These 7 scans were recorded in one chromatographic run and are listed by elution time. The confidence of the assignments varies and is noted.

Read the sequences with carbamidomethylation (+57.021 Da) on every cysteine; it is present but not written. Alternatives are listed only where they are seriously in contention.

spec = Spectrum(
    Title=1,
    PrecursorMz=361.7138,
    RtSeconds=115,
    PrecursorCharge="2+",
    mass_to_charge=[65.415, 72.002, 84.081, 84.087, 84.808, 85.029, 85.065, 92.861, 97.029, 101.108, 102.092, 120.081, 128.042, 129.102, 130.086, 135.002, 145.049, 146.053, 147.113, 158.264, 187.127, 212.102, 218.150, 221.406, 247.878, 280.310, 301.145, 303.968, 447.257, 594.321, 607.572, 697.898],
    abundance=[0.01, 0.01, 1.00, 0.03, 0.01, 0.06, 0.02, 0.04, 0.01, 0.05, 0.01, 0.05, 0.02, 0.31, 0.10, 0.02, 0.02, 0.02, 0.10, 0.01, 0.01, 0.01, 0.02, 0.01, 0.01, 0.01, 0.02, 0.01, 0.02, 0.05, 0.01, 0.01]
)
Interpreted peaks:
147.113	y1 +K
218.150	y2 +A
447.257	y5 +ASA
594.321	y6 +F
129.102	y1-H2O
130.086	y1-NH3
101.108	a1
84.081	K-NH3 immonium
120.081	F immonium
Peptide matches:
* KFASAAK [probable]
Elemental formula: C33H55N9O9 | Intensity explained: 81% | Cleavages seen: 4 of 6 | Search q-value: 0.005 | Source protein: propionyl-CoA carboxylase (pccA, A0A9W6GSV2)

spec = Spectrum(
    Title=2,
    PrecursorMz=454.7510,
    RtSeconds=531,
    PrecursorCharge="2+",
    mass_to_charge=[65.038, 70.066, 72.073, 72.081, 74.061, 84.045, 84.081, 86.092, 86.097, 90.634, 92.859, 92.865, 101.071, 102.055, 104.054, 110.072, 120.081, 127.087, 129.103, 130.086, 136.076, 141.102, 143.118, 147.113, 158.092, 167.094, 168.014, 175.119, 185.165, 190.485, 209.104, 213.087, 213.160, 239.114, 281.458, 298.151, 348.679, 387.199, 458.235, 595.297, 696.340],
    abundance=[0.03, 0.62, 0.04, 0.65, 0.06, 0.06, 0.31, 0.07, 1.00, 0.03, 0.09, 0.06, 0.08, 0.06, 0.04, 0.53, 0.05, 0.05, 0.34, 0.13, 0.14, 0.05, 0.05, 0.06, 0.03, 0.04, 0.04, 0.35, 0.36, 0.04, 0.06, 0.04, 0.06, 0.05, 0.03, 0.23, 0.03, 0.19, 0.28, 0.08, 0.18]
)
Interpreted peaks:
175.119	y1 +R
387.199	y3 +PD
458.235	y4 +A
595.297	y5 +H
298.151	y5++
696.340	y6 +T
213.160	b2 +LV
158.092	y1-NH3
185.165	a2
209.104	int HA
213.087	int PD
239.114	int TH
70.066	P immonium
72.081	V immonium
74.061	T immonium
86.097	L/I immonium
110.072	H immonium
Peptide matches:
* LVTHAPDR [favoured]

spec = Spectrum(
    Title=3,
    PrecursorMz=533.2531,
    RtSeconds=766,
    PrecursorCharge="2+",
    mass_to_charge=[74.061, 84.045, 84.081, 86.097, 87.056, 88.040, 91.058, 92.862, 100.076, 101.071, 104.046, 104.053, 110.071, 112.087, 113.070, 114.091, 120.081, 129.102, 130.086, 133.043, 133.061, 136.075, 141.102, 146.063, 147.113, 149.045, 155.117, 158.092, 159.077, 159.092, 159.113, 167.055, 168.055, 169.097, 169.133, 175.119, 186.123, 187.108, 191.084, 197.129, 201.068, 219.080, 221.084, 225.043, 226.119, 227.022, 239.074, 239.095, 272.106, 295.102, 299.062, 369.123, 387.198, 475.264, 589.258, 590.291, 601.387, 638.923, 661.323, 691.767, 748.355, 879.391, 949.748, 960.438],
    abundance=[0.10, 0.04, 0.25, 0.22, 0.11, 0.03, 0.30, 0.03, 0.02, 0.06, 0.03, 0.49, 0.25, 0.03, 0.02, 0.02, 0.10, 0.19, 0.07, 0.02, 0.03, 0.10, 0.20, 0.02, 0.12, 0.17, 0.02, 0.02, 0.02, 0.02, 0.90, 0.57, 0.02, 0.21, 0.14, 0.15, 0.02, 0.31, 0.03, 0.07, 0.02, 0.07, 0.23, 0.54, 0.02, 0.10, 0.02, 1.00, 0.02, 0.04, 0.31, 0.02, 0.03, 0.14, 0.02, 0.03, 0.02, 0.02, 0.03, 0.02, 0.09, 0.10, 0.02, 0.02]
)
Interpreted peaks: no ion series assigned
Peptide matches: no peptide assigned

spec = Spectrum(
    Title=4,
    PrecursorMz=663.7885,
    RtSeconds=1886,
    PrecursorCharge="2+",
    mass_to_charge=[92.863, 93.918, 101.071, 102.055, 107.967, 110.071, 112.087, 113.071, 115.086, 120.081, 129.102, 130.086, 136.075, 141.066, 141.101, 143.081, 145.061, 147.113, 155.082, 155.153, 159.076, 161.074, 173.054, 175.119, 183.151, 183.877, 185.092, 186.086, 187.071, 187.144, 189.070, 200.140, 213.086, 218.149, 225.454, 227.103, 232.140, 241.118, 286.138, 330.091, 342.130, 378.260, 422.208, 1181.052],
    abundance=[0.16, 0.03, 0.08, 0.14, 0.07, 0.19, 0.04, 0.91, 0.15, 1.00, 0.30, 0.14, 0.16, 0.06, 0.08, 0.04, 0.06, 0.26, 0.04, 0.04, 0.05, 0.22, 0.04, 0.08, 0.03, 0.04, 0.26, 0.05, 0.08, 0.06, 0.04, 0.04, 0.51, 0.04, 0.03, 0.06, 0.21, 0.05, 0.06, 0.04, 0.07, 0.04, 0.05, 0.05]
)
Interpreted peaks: no ion series assigned
Peptide matches: no reliable match

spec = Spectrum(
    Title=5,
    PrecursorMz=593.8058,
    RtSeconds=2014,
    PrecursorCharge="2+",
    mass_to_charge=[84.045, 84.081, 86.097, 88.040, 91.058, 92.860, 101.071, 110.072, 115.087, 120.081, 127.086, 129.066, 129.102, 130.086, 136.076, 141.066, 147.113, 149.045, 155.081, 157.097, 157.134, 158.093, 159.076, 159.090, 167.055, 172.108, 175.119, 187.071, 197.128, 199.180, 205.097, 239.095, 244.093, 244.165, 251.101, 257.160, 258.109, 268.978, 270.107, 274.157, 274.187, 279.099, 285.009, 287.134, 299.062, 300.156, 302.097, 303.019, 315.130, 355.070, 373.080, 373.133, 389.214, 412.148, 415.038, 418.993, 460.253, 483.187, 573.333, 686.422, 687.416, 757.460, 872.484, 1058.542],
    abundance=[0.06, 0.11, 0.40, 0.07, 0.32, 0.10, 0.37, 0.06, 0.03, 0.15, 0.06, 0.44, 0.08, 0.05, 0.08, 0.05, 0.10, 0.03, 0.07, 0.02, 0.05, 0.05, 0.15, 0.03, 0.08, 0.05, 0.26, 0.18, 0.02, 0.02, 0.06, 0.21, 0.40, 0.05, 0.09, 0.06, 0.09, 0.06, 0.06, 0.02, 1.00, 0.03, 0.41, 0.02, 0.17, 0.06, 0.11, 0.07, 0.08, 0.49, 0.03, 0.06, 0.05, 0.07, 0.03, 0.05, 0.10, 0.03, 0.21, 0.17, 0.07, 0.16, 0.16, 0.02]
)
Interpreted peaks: no ion series assigned
Peptide matches: no peptide assigned

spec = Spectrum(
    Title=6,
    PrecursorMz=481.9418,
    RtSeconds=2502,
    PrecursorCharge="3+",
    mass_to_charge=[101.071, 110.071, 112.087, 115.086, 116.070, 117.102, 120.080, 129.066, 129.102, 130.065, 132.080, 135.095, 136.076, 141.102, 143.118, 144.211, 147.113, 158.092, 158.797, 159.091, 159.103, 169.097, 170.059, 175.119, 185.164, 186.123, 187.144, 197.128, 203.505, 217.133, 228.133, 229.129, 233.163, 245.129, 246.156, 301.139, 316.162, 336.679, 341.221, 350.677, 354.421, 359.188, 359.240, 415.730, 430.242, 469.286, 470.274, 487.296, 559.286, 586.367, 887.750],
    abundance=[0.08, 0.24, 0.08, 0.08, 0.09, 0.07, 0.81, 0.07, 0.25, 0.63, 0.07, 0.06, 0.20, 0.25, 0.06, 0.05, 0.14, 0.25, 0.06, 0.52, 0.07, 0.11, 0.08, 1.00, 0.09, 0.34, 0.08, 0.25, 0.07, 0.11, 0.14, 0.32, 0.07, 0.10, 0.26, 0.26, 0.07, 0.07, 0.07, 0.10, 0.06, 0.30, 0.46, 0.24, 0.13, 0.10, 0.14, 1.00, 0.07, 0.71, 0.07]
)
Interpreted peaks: no ion series assigned
Peptide matches: no confident match

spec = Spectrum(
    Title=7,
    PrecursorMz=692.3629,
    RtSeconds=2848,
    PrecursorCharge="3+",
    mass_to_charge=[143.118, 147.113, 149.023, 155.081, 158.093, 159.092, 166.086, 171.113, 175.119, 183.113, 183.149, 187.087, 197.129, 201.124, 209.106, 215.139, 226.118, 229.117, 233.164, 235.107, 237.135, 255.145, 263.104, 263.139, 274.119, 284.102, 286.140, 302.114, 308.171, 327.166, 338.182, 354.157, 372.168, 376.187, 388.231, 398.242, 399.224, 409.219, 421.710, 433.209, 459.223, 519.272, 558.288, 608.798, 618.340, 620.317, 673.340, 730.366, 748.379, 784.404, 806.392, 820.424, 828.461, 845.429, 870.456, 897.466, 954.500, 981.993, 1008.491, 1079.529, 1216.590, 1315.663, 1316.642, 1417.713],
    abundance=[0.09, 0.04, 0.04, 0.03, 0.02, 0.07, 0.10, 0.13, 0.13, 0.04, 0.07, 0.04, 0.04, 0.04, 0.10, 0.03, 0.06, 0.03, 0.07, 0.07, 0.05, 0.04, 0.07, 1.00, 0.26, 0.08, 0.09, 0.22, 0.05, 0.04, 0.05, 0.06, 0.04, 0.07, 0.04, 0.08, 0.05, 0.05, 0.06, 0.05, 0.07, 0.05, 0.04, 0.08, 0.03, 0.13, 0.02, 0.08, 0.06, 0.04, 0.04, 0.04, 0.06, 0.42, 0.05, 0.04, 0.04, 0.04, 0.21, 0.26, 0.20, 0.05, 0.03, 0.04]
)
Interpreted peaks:
175.119	y1 +R
388.231	y4 +AAA
519.272	y5 +M
620.317	y6 +T
748.379	y7 +Q
1008.491	y9 +FP[+15.9949]
1079.529	y10 +A
1216.590	y11 +H
608.798	y11++
171.113	b2 +LG
158.093	y1-NH3
730.366	y7-H2O
143.118	a2
376.187	int DFL
Peptide matches:
* LGVDFLTIHAFP[+15.9949]QTMAAAR [favoured]
* LGVDFLTIH[+15.9949]AFPQTMAAAR [outside chance]
Source protein: Orotidine 5'-phosphate decarboxylase (pyrF, A0ABX6EFU1)

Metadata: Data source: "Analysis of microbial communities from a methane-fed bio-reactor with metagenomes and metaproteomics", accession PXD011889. Microbial communities from a methane-fed bioreactor using selenate as the electron acceptor were studied to link community members to methane oxidation and selenate reduction. Metagenomes from biological replicates served as the protein database for metaproteomic detection of expressed proteins. Sample details: organism: bioreactor microbial community (Methylocystis, Pseudoxanthomonas, Meiothermus); treatment: methane with selenate as electron acceptor. The peptides come from proteins digested with trypsin. Which instrument and fragmentation? Q Exactive Plus and HCD.